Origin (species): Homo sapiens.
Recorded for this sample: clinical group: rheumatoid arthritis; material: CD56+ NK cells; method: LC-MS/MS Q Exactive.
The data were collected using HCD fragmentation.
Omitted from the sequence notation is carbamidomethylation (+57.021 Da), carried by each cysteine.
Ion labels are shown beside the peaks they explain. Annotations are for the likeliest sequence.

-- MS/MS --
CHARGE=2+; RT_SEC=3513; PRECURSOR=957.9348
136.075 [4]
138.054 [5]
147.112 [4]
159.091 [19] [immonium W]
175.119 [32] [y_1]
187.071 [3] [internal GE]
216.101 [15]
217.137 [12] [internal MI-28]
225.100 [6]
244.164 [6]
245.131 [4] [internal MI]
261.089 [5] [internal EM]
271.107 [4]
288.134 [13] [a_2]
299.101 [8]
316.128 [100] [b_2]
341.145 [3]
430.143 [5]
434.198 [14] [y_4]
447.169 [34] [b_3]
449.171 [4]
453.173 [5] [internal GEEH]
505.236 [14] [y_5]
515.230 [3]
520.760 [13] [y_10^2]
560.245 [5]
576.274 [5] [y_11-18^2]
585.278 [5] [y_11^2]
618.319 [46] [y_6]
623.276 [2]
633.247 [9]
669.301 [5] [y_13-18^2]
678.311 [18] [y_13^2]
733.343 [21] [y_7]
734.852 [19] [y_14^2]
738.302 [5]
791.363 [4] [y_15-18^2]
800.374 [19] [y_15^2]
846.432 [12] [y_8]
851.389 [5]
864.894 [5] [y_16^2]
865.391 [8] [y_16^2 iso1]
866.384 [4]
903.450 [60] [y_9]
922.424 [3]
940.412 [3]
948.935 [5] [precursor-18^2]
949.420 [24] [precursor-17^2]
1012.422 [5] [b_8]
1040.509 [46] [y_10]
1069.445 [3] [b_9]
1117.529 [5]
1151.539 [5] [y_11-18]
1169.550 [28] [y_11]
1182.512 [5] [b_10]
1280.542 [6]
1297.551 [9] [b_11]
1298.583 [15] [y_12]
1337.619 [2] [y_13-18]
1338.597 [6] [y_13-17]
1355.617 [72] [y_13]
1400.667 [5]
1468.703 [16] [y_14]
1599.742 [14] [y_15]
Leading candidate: WEMIGEEHGIDLAGSDR
P(correct): 99%
PTMs: none
Formula: C81H123N23O29S
Calculated monoisotopic mass: 1913.8578 Da
Precursor error: -1.4 ppm
Intensity explained: 86%
Cleavages seen: 14 of 16
From protein: Tubulin beta-1 chain (TUBB1, Q9H4B7)
Taxon: Homo sapiens
Order taken from the database: G14-D16